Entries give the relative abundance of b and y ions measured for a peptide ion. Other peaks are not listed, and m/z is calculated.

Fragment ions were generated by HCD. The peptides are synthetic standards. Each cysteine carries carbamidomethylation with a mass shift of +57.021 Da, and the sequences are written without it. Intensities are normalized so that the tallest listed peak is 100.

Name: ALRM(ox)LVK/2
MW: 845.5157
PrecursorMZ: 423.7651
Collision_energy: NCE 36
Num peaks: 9
147.113 100 y1+
185.128 8 b2+
244.636 28 b4++
246.181 16 y2+
301.178 6 b5++
341.230 40 b3+
488.265 47 b4+
601.349 53 b5+
700.417 8 b6+

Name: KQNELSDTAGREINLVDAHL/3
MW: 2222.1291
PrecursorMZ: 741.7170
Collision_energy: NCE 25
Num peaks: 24
132.102 3 y1+
257.161 11 b2+
269.161 61 y2+
340.198 66 y3+
455.225 17 y4+
500.246 5 b4+
554.293 4 y5+
613.330 10 b5+
665.323 6 b12++
704.881 53 y13++
721.865 6 b13++
762.394 8 y14++
778.887 15 b14++
805.910 28 y15++
815.389 23 b7+
835.429 22 b15++
862.452 31 y16++
884.963 11 b16++
926.974 19 y17++
942.477 95 b17++
977.995 100 b18++
983.995 72 y18++
1046.525 7 b19++
1048.024 50 y19++

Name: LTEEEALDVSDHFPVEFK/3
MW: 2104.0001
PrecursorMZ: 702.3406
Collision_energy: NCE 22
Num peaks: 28
147.113 2 y1+
215.139 41 b2+
294.181 8 y2+
344.182 3 b3+
423.224 1 y3+
452.240 1 y7++
473.224 5 b4+
509.753 1 y8++
553.269 4 y9++
602.267 3 b5+
602.803 8 y10++
619.345 4 y5+
660.317 14 y11++
673.304 3 b6+
716.859 15 y12++
752.378 21 y13++
766.413 1 y6+
816.899 25 y14++
881.420 35 y15++
901.415 1 b8+
906.420 2 b16++
945.941 100 y16++
996.465 38 y17++
1018.499 1 y8+
1105.531 2 y9+
1204.600 1 y10+
1319.627 2 y11+
1811.833 1 b16+

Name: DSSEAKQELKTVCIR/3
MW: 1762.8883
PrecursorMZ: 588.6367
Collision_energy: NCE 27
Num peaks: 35
175.119 11 y1+
203.066 28 b2+
274.155 1 y4++
288.203 3 y2+
290.098 3 b3+
324.679 5 y5++
388.726 24 y6++
419.141 7 b4+
438.191 5 b8++
445.268 47 y7++
448.234 20 y3+
490.178 6 b5+
494.733 2 b9++
509.789 4 y8++
547.302 29 y4+
558.780 3 b10++
573.819 15 y9++
609.304 11 b11++
618.273 2 b6+
637.866 30 y10++
648.350 100 y5+
658.838 2 b12++
673.385 56 y11++
737.906 30 y12++
746.332 4 b7+
776.445 22 y6+
781.422 60 y13++
795.396 1 b14++
824.938 3 y14++
875.374 25 b8+
889.529 4 y7+
988.458 15 b9+
1018.571 2 y8+
1116.553 2 b10+
1146.630 2 y9+

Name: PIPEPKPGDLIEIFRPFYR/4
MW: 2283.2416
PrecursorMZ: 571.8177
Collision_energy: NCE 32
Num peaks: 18
175.119 2 y1+
211.144 19 b2+
499.782 2 y7++
541.628 10 y13+++
564.303 3 y8++
582.303 2 y4+
584.326 3 y14+++
616.677 23 y15+++
620.846 3 y9++
659.691 2 y16+++
677.388 6 y10++
692.042 50 y17+++
729.737 4 y18+++
734.901 4 y11++
763.412 6 y12++
811.938 100 y13++
875.986 4 y14++
924.512 50 y15++

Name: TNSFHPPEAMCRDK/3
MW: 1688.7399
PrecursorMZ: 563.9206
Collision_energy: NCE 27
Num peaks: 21
147.113 16 y1+
216.098 29 b2+
303.130 5 b3+
355.160 3 y5++
390.678 9 y6++
391.185 5 b7++
503.726 5 y8++
552.252 100 y9++
578.271 5 y4+
587.257 8 b5+
620.782 26 y10++
694.316 17 y11++
709.312 8 y5+
737.832 83 y12++
780.349 11 y6+
781.363 10 b7+
794.853 32 y13++
910.405 4 b8+
981.442 4 b9+
1006.444 7 y8+
1103.497 28 y9+

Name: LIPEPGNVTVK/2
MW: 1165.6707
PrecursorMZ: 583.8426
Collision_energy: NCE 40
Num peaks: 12
147.113 19 y1+
227.175 9 b2+
246.181 4 y2+
347.229 16 y3+
357.711 23 y7++
446.297 5 y4+
470.759 4 y9++
560.340 5 y5+
617.362 9 y6+
714.414 100 y7+
843.457 7 y8+
940.510 12 y9+

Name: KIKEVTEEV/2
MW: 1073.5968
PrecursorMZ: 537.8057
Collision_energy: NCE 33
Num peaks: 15
118.086 100 y1+
242.186 21 b2+
247.129 25 y2+
350.224 12 b6++
370.281 15 b3+
376.171 7 y3+
414.745 29 b7++
479.266 46 b8++
499.324 14 b4+
598.392 41 b5+
699.440 46 b6+
828.483 99 b7+
833.425 43 y7+
946.509 18 y8+
957.525 77 b8+

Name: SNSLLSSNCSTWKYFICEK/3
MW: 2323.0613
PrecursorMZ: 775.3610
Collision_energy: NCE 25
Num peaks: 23
147.113 3 y1+
202.082 24 b2+
276.155 2 y2+
289.114 18 b3+
402.198 8 b4+
436.186 8 y3+
515.282 4 b5+
549.270 4 y4+
637.816 1 y9++
681.332 2 y10++
696.339 5 y5+
761.347 3 y11++
818.368 6 y12++
859.402 7 y6+
861.884 20 y13++
905.400 100 y14++
961.942 83 y15++
987.497 3 y7+
1018.484 25 y16++
1062.000 27 y17++
1173.576 3 y8+
1274.624 2 y9+
1361.656 2 y10+

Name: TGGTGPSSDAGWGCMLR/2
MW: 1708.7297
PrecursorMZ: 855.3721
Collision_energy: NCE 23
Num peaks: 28
175.119 34 y1+
216.098 5 b3+
288.203 13 y2+
317.146 18 b4+
374.167 22 b5+
419.243 10 y3+
558.252 4 b7+
579.274 11 y4+
636.296 88 y5+
645.284 8 b8+
668.792 58 y12++
697.303 100 y13++
747.827 39 y14++
760.311 27 b9+
776.338 84 y15++
804.848 14 y16++
822.375 31 y6+
831.348 21 b10+
879.396 74 y7+
888.369 4 b11+
950.434 54 y8+
1065.460 43 y9+
1074.449 24 b12+
1152.492 38 y10+
1239.525 12 y11+
1336.577 63 y12+
1393.599 35 y13+
1535.625 11 b16+

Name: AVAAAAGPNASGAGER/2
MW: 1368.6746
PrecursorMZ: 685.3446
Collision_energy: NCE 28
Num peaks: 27
171.113 13 b2+
175.119 4 y1+
242.150 30 b3+
313.187 32 b4+
361.183 4 y3+
384.224 38 b5+
429.707 9 y9++
432.220 2 y4+
455.261 20 b6+
458.218 6 y10++
489.242 5 y5+
493.736 9 y11++
512.283 11 b7+
529.255 9 y12++
564.773 8 y13++
576.274 11 y6+
600.292 8 y14++
647.311 5 y7+
649.826 1 y15++
761.354 3 y8+
794.416 1 b10+
858.406 57 y9+
915.428 100 y10+
986.465 66 y11+
1057.502 29 y12+
1128.539 9 y13+
1199.576 9 y14+

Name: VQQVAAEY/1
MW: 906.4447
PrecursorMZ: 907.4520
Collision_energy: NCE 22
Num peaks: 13
182.081 1 y1+
228.134 24 b2+
311.124 3 y2+
356.193 77 b3+
382.161 2 y3+
453.198 4 y4+
455.261 79 b4+
526.298 76 b5+
552.266 15 y5+
597.336 92 b6+
680.325 25 y6+
726.378 100 b7+
808.384 1 y7+

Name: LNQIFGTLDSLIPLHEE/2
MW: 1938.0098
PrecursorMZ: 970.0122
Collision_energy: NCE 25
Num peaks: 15
356.193 27 b3+
414.162 11 y3+
469.277 14 b4+
624.299 100 y5+
737.383 13 y6+
792.419 5 y14++
856.449 5 y15++
913.470 4 y16++
937.499 6 y8+
1052.526 14 y9+
1165.610 5 y10+
1202.642 5 b11+
1315.726 22 b12+
1323.679 26 y12+
1470.747 35 y13+

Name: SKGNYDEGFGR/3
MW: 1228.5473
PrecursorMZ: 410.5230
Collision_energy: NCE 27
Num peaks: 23
137.081 2 b3++
175.119 7 y1+
190.108 8 y3++
216.134 10 b2+
218.619 2 y4++
232.140 50 y2+
273.156 1 b3+
275.635 1 b5++
283.140 2 y5++
333.148 7 b6++
340.654 1 y6++
379.209 31 y3+
387.199 17 b4+
397.669 1 b7++
436.230 100 y4+
550.262 12 b5+
565.273 47 y5+
571.765 1 y10++
665.289 22 b6+
680.300 10 y6+
794.332 1 b7+
843.363 1 y7+
851.353 2 b8+